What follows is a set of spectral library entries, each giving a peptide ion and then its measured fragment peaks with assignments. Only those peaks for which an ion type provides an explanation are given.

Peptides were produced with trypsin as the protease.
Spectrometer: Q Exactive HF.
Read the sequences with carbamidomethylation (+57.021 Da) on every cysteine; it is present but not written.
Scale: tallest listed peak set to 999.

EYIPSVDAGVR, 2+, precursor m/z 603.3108
[175.118,121] "y1"
[185.091,24] "internal PS"
[265.117,488] "a2"
[275.102,94] "b2-18"
[293.112,427] "b2"
[400.715,285] "y8^2"
[402.245,194] "y4"
[517.271,62] "y5"
[616.339,58] "y6"
[703.371,157] "y7"
[800.424,999] "y8"
[913.512,23] "y9"
How sure: 99%